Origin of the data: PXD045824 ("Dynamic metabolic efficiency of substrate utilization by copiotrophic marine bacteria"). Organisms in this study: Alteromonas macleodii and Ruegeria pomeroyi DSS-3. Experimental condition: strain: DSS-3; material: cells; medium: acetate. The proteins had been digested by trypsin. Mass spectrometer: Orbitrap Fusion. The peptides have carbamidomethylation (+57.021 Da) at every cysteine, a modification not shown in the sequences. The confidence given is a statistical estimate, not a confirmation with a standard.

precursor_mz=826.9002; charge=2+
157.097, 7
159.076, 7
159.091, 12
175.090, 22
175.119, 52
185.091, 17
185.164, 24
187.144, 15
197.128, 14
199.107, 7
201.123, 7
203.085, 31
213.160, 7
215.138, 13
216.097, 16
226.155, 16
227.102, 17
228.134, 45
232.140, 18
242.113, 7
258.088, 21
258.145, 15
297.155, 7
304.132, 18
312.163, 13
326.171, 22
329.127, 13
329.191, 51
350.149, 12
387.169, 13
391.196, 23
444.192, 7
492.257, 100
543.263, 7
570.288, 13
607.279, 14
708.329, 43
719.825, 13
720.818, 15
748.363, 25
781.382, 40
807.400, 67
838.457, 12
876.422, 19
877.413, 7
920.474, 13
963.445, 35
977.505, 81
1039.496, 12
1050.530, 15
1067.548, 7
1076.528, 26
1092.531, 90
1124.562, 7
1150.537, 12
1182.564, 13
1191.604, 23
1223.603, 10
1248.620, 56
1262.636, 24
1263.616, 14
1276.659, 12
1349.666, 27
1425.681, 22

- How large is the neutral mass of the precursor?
  First m/z − 1.00728, then × 2: 1651.786 Da.

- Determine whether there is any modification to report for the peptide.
  Modifications to report: none.

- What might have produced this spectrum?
  MATTGVDGIVTDYPGR
Confidence: confident, 99%
Next best: none

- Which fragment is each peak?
  175.119 y(1), 232.140 y(2), 329.191 y(3), 492.257 y(4), 607.279 y(5), 708.329 y(6), 807.400 y(7), 920.474 y(8), 977.505 y(9), 1092.531 y(10), 1191.604 y(11), 1248.620 y(12), 1349.666 y(13), 203.085 b(2), 304.132 b(3), 312.163 y(3)-NH3, 387.169 b(4)-H2O, 444.192 b(5)-H2O, 543.263 b(6)-H2O, 175.090 a(2), 157.097 internal GV, 159.076 internal TG, 185.164 internal IV-CO, 201.123 internal VT, 213.160 internal IV, 258.145 internal TGV

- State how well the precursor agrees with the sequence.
  The calculated m/z equals 826.9011; accordingly, the error equals -1.0 ppm.

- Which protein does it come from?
  Glycerophosphoryl diester phosphodiesterase, putative (SPO0236, Q5LX22, Ruegeria pomeroyi), residues 284 to 299.